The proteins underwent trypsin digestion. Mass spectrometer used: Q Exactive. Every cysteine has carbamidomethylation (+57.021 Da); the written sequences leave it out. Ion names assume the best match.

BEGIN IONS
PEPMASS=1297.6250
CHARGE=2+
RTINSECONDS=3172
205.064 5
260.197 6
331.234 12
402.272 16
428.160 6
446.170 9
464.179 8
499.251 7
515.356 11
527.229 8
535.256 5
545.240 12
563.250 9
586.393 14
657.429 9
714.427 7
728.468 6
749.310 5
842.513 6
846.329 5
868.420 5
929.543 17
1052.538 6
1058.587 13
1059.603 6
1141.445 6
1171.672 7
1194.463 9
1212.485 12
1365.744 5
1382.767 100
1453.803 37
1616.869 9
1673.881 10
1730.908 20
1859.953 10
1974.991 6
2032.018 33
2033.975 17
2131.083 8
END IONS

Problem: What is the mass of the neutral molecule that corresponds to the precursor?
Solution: 2593.235 Da, from (m/z − 1.00728) × 2.

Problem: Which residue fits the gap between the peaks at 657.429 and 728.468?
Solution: Gap 71.039: alanine (A), residue mass 71.037.

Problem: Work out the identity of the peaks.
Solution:
260.197,y2 +IK
331.234,y3 +A
402.272,y4 +A
515.356,y5 +L
586.393,y6 +A
657.429,y7 +A
728.468,y8 +A
842.513,y9 +N
929.543,y10 +S
1058.587,y11 +E
1171.672,y12 +L
1382.767,y14 +PN
1453.803,y15 +A
1616.869,y16 +Y
1673.881,y17 +G
1730.908,y18 +G
1859.953,y19 +E
1974.991,y20 +D
2032.018,y21 +G
2131.083,y22 +V
205.064,b2 +GM(+15.99)
464.179,b5 +STA
563.250,b6 +V
1141.445,b12
1212.485,b13 +A
1365.744,y14-17
446.170,b5-18
499.251,b6-64
545.240,b6-18
846.329,b9-18
535.256,a6
1059.603,y11 M+1

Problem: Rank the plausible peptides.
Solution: GM(+15.99)STAVGDEGGYAPNLESNAAALAAIK (almost certain)

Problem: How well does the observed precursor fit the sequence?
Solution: m/z (calc) = 1297.6238; error = +0.9 ppm.

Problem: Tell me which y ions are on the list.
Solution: y2, y3, y4, y5, y6, y7, y8, y9, y10, y11, y12, y14, y15, y16, y17, y18, y19, y20, y21 and y22.